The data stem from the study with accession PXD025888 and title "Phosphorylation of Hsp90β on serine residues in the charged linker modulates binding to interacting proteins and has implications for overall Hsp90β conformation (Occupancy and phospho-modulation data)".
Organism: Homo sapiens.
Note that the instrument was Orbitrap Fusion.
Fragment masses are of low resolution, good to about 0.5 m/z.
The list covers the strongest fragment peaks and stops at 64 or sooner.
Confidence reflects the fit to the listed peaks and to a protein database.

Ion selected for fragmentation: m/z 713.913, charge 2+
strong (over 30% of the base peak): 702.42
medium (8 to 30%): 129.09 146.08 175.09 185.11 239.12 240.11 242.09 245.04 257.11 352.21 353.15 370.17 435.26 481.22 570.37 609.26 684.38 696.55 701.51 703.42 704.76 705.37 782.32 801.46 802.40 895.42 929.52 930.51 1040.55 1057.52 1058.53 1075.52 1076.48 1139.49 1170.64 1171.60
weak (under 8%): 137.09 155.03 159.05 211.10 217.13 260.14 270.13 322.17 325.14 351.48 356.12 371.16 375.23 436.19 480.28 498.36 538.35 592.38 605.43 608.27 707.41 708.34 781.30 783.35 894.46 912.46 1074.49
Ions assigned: y1 185.11, y2 322.17, y3 435.26, y5 605.43, y6 702.42, y7 801.46, y8 929.52, y9 1057.52, y10 1170.64, b2 257.11, b3 370.17, b4 498.36, y6-H2O 684.38, y8-NH3 912.46, y9-NH3 1040.55, b2-H2O 239.12, b2-NH3 240.11, b3-H2O 352.21, b3-NH3 353.15, b4-H2O 480.28, b4-NH3 481.22, b5-H2O 608.27, b5-NH3 609.26, b6-H2O 707.41, b6-NH3 708.34, prec-H2O++ 704.76, b3 isotope 371.16, y6 isotope 703.42, y7 isotope 802.40, y8 isotope 930.51, y9 isotope 1058.53, y10 isotope 1171.60
Rank 1: QQLQQVPGLLHR[Label:13C(6)15N(4)]
How sure: near certain
PTMs: a heavy SILAC label on R12; Chemical formula: C56[13C]6H105N17[15N]4O17; Backbone bonds with an ion: 9 of 11; Source protein: Tubulin--tyrosine ligase-like protein 12 (TTLL12, Q14166); Location: 133-144; Neutral mass: 1425.811 Da